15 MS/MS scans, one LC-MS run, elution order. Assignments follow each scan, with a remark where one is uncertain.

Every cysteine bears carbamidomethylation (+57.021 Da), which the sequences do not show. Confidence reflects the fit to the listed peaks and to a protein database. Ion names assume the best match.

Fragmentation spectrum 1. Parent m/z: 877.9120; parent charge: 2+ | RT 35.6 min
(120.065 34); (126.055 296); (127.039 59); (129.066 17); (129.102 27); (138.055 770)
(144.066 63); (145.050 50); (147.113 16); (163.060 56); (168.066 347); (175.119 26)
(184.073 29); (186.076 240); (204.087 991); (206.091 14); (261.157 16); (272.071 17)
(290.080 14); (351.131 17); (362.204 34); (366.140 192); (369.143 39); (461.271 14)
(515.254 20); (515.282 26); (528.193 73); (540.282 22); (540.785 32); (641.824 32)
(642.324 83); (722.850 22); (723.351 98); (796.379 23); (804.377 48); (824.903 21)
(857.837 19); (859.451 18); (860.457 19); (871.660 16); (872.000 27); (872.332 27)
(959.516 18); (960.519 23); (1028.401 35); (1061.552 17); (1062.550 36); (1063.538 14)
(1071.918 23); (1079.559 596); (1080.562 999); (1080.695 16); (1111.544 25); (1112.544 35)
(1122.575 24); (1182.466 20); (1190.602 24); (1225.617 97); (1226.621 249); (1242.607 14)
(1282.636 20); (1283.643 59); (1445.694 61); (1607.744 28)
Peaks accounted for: 147.113 y1 +K; 261.157 y2 +N; 362.204 y3 +T; 461.271 y4 +V; 515.282 b5; 129.102 y1-18; 138.055 oxonium HexNAc fragment; 144.066 oxonium HexNAc fragment; 168.066 oxonium HexNAc-2H2O; 186.076 oxonium HexNAc-H2O; 204.087 oxonium HexNAc; 366.140 oxonium HexHexNAc; 528.193 oxonium Hex2HexNAc; 540.282 Y1^2; 641.824 Y2^2; 722.850 Y3^2; 1079.559 Y1; 1225.617 Y1+Fuc; 1282.636 Y2; 540.785 Y1^2 13C; 642.324 Y2^2 13C; 723.351 Y3^2 13C; 1080.562 Y1 13C; 1226.621 Y1+Fuc 13C; 1283.643 Y2 13C
Peptide: STIN[+876.3223]VTNK via the M+2 peak (90%)

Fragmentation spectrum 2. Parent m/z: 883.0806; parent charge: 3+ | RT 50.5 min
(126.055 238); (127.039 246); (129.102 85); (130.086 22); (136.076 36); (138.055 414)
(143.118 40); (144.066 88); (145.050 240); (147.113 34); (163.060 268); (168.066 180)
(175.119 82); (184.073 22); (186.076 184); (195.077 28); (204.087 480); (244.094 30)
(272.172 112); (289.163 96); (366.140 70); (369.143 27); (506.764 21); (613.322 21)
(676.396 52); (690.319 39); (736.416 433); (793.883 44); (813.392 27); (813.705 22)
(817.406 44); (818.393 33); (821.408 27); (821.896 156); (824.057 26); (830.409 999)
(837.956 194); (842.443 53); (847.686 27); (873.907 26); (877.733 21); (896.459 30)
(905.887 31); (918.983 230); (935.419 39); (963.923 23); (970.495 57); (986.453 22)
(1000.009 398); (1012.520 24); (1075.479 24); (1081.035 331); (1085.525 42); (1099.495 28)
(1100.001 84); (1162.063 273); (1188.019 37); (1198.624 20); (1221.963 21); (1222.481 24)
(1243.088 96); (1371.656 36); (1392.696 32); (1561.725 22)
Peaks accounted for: no assignments
Peptide: no confident match

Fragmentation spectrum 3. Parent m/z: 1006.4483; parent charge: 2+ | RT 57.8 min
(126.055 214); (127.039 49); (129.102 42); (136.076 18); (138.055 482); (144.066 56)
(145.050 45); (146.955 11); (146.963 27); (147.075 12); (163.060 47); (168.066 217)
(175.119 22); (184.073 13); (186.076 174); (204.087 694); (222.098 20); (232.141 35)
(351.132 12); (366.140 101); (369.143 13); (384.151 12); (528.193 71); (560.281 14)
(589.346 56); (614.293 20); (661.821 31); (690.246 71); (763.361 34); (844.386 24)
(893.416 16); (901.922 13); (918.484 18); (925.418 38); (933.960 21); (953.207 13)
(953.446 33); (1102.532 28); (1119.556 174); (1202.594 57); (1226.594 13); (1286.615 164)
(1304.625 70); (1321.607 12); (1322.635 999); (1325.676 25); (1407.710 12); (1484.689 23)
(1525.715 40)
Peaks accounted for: 175.119 y1 +R; 232.141 y2 +G; 589.346 y5 +PFI; 918.484 y8 +SNQ; 184.073 b2-18; 138.055 oxonium HexNAc fragment; 144.066 oxonium HexNAc fragment; 168.066 oxonium HexNAc-2H2O; 186.076 oxonium HexNAc-H2O; 204.087 oxonium HexNAc; 366.140 oxonium HexHexNAc; 528.193 oxonium Hex2HexNAc; 560.281 Y0^2; 661.821 Y1^2; 763.361 Y2^2; 844.386 Y3^2; 925.418 Y4^2; 1119.556 Y0; 1322.635 Y1; 1525.715 Y2
Peptide: NSSNQPFIGR carrying about 892 Da of N-glycan of unsettled composition (90%)

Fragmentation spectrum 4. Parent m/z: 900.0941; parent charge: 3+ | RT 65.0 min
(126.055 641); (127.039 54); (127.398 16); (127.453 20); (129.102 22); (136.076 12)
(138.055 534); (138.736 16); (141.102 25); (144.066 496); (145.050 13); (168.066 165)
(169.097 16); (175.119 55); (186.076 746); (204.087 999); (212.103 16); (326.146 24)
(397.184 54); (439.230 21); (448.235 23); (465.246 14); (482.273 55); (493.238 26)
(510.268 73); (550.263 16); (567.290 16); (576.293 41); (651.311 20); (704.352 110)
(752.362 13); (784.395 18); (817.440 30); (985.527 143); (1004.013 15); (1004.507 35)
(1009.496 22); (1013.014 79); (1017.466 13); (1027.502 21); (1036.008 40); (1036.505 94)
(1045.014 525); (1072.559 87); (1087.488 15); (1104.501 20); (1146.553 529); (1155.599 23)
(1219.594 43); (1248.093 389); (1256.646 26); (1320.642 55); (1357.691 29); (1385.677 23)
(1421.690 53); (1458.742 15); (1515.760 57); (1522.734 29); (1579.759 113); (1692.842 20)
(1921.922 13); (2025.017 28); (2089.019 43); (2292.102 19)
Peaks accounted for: 175.119 y1 +R; 448.235 y3 +CI; 576.293 y4 +Q; 704.352 y5 +Q; 817.440 y6 +I; 985.527 y8 +PA; 1072.559 y9 +S; 1219.594 y10 +M[+15.9949]; 1320.642 y11 +T; 1421.690 y12 +T; 1522.734 y13 +T; 1579.759 y14 +G; 1692.842 y15 +L; 1009.496 y18^2 +PNN; 169.097 b2 +AP; 397.184 b4 +NN; 510.268 b5 +L; 567.290 b6 +G; 1017.466 b10; 1104.501 b11 +S; 1385.677 b14 +PAI; 1155.599 y10-64; 1256.646 y11-64; 1357.691 y12-64; 1458.742 y13-64; 1515.760 y14-64; 493.238 b5-17; 550.263 b6-17; 651.311 b7-17; 752.362 b8-17; 141.102 a2; 482.273 a5; 138.055 oxonium HexNAc fragment; 144.066 oxonium HexNAc fragment; 168.066 oxonium HexNAc-2H2O; 186.076 oxonium HexNAc-H2O; 204.087 oxonium HexNAc; 1045.014 Y0^2; 1146.553 Y1^2; 2089.019 Y0; 2292.102 Y1; 212.103 int. PN; 326.146 int. PNN; 439.230 int. PNNL
Peptide: APNNLGTTTM[+15.9949]SPAIQQCIR with O-linked sugar of composition HexNAc3 (+609.238 Da); the site is not settled (90%)

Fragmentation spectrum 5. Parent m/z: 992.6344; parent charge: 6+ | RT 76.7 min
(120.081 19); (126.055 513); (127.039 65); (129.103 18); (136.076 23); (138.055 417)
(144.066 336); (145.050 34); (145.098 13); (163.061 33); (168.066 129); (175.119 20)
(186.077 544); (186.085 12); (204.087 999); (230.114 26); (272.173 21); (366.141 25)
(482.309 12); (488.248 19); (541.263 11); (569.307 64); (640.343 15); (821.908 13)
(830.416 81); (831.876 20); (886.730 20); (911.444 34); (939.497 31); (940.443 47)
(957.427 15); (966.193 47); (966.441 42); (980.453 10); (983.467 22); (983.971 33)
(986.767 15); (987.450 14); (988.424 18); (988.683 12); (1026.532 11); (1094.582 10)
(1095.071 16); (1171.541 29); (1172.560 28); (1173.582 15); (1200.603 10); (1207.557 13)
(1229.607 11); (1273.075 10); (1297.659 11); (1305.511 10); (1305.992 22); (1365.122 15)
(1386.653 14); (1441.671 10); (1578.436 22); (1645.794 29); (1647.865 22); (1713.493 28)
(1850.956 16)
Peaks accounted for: no assignments
Peptide: not identified

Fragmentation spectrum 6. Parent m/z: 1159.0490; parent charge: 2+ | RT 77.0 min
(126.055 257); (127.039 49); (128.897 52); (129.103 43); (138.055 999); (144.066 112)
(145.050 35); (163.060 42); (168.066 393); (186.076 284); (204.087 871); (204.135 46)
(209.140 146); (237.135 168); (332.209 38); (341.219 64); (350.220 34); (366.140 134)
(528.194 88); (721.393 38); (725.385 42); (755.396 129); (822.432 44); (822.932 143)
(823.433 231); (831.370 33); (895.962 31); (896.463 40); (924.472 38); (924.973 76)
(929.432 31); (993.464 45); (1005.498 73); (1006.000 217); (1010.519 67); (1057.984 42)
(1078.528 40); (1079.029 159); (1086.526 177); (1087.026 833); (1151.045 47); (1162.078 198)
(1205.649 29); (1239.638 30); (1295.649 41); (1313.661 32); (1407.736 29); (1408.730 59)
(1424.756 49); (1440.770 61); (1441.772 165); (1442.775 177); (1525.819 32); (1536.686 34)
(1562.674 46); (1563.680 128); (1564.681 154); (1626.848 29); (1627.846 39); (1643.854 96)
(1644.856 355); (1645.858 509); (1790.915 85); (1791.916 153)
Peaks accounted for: 204.135 y2 +GK; 237.135 b2 +HV; 350.220 b3 +L; 129.103 y1-18; 332.209 b3-18; 209.140 a2; 138.055 oxonium HexNAc fragment; 144.066 oxonium HexNAc fragment; 168.066 oxonium HexNAc-2H2O; 186.076 oxonium HexNAc-H2O; 204.087 oxonium HexNAc; 366.140 oxonium HexHexNAc; 528.194 oxonium Hex2HexNAc; 822.432 Y1^2; 1440.770 Y0; 1643.854 Y1
Peptide: HVLTLTNVTEEGK carrying about 876 Da of N-glycan of unsettled composition (90%)

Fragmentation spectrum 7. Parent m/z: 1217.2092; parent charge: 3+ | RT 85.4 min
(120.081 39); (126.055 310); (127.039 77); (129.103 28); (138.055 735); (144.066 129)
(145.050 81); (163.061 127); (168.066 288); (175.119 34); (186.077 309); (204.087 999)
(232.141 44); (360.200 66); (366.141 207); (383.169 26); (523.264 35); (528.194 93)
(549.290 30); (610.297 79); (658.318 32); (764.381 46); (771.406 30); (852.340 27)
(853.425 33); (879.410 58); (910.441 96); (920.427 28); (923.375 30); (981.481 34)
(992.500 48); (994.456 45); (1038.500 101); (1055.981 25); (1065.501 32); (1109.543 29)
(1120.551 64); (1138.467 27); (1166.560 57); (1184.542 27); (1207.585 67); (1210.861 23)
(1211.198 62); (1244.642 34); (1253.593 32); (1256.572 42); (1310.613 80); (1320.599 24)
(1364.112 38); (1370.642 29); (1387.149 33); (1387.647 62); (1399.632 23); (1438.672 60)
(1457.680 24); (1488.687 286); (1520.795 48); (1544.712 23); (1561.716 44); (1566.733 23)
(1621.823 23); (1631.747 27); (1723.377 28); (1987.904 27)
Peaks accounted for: 549.290 y5; 764.381 y7 +SQ; 879.410 y8 +D; 992.500 y9 +L; 1120.551 y11 +GA; 1207.585 y12 +S; 1370.642 y13 +Y; 1457.680 y14 +S; 1544.712 y15 +S; 1631.747 y16 +S; 658.318 b6; 771.406 b7 +I; 129.103 y1-18; 523.264 y10-18^2; 138.055 oxonium HexNAc fragment; 144.066 oxonium HexNAc fragment; 168.066 oxonium HexNAc-2H2O; 186.077 oxonium HexNAc-H2O; 204.087 oxonium HexNAc; 366.141 oxonium HexHexNAc; 528.194 oxonium Hex2HexNAc; 1387.149 Y0^2; 1488.687 Y1^2; 1561.716 Y1+Fuc^2; 1387.647 Y0^2 13C
Peptide: SLQSNQIEAGN[+876.3223]SSSYSGALDSQSSVEK (90%)

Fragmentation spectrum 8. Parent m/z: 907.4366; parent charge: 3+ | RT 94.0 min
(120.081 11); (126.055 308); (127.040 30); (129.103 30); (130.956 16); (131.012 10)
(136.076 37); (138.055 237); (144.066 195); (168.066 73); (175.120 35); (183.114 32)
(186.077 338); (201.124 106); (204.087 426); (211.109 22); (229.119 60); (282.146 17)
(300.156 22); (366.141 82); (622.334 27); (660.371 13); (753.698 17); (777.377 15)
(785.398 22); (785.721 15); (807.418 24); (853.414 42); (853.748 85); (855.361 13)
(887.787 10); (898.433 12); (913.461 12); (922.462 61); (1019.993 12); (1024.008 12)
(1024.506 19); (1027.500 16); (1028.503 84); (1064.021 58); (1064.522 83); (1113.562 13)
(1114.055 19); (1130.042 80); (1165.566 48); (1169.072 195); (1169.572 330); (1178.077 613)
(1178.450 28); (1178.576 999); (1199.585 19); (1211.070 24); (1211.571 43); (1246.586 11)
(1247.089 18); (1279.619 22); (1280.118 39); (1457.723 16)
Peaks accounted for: 175.120 y1 +R; 622.334 y5; 785.398 y6 +Y; 913.461 y7 +Q; 1027.500 y8 +N; 1457.723 y12; 807.418 y13^2 +R; 922.462 y15^2 +TE; 1028.503 y17^2 +PD; 1064.021 y18^2 +A; 1113.562 y19^2 +V; 229.119 b2 +EV; 300.156 b3 +A; 898.433 b8; 1019.993 y17-17^2; 211.109 b2-18; 282.146 b3-18; 1211.571 b11-18; 201.124 a2; 138.055 oxonium HexNAc fragment; 144.066 oxonium HexNAc fragment; 168.066 oxonium HexNAc-2H2O; 186.077 oxonium HexNAc-H2O; 204.087 oxonium HexNAc; 366.141 oxonium HexHexNAc; 785.721 Y0^3; 853.414 Y1^3; 1178.077 Y0^2; 1279.619 Y1^2; 136.076 imm. Y; 853.748 Y1^3 13C; 1064.522 y18^2 13C; 1114.055 y19^2 13C; 1178.576 Y0^2 13C; 1280.118 Y1^2 13C
Peptide: EVAPDT[+365.1322]ERPYAVNQYGLYNR (90%)

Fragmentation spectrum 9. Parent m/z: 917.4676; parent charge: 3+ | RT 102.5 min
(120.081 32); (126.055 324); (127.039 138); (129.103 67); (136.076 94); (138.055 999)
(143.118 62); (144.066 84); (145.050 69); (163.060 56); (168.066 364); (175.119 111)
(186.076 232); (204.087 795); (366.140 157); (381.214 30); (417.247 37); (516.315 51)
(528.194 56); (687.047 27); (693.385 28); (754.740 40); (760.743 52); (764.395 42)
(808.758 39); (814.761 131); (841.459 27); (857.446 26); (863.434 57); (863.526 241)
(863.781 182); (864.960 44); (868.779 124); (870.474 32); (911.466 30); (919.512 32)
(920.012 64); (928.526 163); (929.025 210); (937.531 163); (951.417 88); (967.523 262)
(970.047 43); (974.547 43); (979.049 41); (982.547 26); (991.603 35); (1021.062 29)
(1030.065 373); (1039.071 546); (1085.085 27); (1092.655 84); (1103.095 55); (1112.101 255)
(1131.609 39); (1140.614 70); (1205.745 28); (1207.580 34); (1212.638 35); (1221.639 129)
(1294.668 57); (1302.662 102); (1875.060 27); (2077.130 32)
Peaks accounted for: 175.119 y1 +R; 417.247 y3 +IE; 516.315 y4 +V; 991.603 y8; 1092.655 y9 +T; 1205.745 y10 +L; 764.395 b7-18; 138.055 oxonium HexNAc fragment; 144.066 oxonium HexNAc fragment; 168.066 oxonium HexNAc-2H2O; 186.076 oxonium HexNAc-H2O; 204.087 oxonium HexNAc; 366.140 oxonium HexHexNAc; 528.194 oxonium Hex2HexNAc; 760.743 Y2^3; 814.761 Y3^3; 868.779 Y4^3; 937.531 Y0^2; 1039.071 Y1^2; 1112.101 Y1+Fuc^2; 1140.614 Y2^2; 1221.639 Y3^2; 1302.662 Y4^2; 2077.130 Y1
Peptide: EPSLQN[+876.3223]LTKPHIVIER (90%)

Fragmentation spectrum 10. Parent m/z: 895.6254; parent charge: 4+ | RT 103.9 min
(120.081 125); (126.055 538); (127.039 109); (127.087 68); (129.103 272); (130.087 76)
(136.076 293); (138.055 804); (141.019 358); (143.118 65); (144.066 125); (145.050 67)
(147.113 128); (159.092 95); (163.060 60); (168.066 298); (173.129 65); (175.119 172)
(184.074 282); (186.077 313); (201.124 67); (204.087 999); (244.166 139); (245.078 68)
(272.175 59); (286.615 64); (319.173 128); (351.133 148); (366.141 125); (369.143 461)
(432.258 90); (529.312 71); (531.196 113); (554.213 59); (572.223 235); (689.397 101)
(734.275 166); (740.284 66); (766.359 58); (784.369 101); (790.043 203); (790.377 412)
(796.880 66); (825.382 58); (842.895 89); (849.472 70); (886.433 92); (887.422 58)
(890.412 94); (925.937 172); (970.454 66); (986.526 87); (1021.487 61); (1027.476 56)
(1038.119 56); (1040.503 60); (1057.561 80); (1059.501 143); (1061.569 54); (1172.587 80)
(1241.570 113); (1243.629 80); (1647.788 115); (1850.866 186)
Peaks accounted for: 175.119 y1 +R; 319.173 y3 +GS; 432.258 y4 +L; 689.397 y7 +SAV; 1061.569 y11; 245.078 b2 +DE; 986.526 y10-18; 138.055 oxonium HexNAc fragment; 144.066 oxonium HexNAc fragment; 168.066 oxonium HexNAc-2H2O; 186.077 oxonium HexNAc-H2O; 204.087 oxonium HexNAc; 366.141 oxonium HexHexNAc; 925.937 Y1^2; 1027.476 Y2^2; 1647.788 Y0; 1850.866 Y1
Peptide: DELDNGTDVSAVLGSR, glycosylated (about 1931 Da of glycan, composition uncertain), taking the precursor as the M+1 isotope peak (90%)

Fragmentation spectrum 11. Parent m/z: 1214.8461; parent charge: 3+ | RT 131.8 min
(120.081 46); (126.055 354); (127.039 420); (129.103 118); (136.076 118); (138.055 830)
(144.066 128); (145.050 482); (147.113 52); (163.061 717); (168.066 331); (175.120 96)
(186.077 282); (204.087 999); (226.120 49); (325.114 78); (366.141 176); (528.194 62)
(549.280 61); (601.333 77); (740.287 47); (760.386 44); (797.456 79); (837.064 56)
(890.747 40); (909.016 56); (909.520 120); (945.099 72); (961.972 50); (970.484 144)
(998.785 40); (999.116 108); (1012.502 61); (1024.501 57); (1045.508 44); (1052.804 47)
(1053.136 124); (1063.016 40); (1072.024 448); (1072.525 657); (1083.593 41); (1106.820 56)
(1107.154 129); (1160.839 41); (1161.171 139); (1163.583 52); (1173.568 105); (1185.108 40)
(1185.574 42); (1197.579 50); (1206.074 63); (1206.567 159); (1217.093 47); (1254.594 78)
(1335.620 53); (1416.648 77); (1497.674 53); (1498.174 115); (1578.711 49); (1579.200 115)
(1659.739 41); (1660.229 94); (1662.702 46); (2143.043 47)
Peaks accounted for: no assignments
Peptide: no confident match

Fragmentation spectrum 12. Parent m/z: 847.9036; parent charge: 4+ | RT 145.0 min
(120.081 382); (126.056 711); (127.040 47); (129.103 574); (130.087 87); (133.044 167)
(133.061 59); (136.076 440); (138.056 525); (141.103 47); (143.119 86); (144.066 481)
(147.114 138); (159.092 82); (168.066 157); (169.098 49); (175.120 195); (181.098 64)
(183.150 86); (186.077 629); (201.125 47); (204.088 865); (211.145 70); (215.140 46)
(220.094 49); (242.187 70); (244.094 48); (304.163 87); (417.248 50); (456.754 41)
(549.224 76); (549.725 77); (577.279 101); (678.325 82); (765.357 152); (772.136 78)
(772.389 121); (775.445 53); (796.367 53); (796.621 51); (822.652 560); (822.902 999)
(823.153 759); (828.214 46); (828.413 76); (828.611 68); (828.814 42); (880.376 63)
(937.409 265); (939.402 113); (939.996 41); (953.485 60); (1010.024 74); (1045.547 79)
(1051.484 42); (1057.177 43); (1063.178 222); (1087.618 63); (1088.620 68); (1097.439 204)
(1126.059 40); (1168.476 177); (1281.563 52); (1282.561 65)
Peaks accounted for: no assignments
Peptide: unknown

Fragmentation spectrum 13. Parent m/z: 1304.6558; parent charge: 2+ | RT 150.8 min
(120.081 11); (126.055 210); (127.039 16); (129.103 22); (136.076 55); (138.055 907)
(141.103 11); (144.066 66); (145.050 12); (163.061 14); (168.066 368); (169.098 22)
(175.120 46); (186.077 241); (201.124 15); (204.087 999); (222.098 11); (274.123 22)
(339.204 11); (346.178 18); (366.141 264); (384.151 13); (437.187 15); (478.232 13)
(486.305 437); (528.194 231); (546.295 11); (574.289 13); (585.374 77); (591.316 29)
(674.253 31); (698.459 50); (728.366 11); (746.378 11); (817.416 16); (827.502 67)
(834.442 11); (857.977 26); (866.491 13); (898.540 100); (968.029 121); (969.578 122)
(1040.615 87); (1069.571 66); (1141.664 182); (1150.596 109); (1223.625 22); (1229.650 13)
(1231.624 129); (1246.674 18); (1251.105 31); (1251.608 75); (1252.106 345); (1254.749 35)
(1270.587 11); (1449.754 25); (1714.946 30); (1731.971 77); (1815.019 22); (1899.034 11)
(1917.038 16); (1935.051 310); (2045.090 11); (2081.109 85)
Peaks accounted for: 175.120 y1 +R; 486.305 y4 +PLT; 585.374 y5 +V; 698.459 y6 +L; 827.502 y7 +E; 898.540 y8 +A; 969.578 y9 +A; 1040.615 y10 +A; 1141.664 y11 +T; 1254.749 y12 +I; 201.124 b2 +VT; 478.232 b4 +YN; 591.316 b5 +I; 834.442 b8 +TAA; 1246.674 b12; 346.178 b3-18; 574.289 b5-17; 746.378 b7-17; 817.416 b8-17; 1229.650 b12-17; 138.055 oxonium HexNAc fragment; 144.066 oxonium HexNAc fragment; 168.066 oxonium HexNAc-2H2O; 186.077 oxonium HexNAc-H2O; 204.087 oxonium HexNAc; 366.141 oxonium HexHexNAc; 528.194 oxonium Hex2HexNAc; 866.491 Y0^2; 968.029 Y1^2; 1069.571 Y2^2; 1150.596 Y3^2; 1231.624 Y4^2; 1731.971 Y0; 1935.051 Y1; 2081.109 Y1+Fuc; 136.076 imm. Y
Peptide: VTYN[+876.3223]ITAAAELVPLTR (90%)

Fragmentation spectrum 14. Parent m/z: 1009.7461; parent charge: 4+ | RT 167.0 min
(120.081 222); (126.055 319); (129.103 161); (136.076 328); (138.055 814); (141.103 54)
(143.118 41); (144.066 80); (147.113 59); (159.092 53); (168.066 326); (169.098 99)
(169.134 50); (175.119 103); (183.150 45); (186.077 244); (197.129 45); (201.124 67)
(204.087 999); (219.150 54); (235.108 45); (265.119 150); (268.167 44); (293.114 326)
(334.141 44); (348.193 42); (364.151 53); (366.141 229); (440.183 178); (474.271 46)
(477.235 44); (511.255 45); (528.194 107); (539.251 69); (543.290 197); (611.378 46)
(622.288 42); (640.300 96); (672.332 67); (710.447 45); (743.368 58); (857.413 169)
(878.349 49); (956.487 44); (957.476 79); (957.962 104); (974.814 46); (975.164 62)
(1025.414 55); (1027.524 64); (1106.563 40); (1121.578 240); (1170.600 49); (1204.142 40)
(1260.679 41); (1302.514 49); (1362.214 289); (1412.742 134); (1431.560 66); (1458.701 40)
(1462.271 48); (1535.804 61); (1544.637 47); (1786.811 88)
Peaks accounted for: no assignments
Peptide: unknown

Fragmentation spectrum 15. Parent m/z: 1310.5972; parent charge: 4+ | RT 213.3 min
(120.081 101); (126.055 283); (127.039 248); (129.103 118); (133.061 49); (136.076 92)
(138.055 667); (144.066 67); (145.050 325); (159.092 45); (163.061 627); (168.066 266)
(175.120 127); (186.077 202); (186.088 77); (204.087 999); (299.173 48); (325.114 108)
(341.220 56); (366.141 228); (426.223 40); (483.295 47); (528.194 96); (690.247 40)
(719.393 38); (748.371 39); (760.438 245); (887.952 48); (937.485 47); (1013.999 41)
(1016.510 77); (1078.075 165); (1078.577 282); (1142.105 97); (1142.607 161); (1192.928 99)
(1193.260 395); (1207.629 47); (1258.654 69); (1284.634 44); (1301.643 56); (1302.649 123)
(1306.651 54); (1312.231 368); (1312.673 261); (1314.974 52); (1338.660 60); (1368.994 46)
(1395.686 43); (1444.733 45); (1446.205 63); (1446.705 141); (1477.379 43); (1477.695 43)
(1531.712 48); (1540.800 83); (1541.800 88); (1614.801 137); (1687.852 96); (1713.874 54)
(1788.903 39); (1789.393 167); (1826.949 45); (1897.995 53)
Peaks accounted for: no assignments
Peptide: no reliable match

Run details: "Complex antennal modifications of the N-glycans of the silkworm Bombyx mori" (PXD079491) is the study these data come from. The sample material stems from Bombyx mori. Recorded for this sample: extract: HILIC glycopeptide enrichment, trypsin in-solution digest. Enzyme used for proteolysis: trypsin. Acquisition details: instrument Q Exactive HF, fragmentation HCD.